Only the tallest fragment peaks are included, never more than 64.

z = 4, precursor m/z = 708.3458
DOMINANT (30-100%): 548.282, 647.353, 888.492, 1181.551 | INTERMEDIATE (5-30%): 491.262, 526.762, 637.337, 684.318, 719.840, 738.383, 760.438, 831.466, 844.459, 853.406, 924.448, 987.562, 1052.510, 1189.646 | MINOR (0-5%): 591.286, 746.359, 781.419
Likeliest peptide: DAVTHLTDAQEWAGGGSM[+15.9949]VGALVGSTQR (prob. 0.99)
Theoretical neutral mass: 2829.3352 Da
Precursor error: +6.7 ppm
Bonds covered: 15 of 27
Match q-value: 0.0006
Residues the ladder does not order: D1-L6, G14-M18, S25-R28
Ion assignments:
491.26: y(4)
526.76: b(10)^2+
548.28: y(5)
591.29: b(11)^2+
637.34: b(6)
647.35: y(6)
684.32: b(12)^2+
719.84: b(13)^2+
738.38: b(7)
760.44: y(7)
831.47: y(8)
853.41: b(8)
888.49: y(9)
924.45: b(9)
987.56: y(10)
1052.51: b(10)
1181.55: b(11)

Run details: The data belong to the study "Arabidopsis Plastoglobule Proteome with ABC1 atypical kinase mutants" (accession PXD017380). Taxonomy: Arabidopsis thaliana. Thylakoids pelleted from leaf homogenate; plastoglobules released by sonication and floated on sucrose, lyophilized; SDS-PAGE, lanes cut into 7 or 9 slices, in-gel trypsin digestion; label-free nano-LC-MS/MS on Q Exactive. Sample conditions: strain: Col-0; time: 2.5 weeks growth; medium: soil, 16 hour photoperiod. Digest: trypsin. MS instrument: Q Exactive.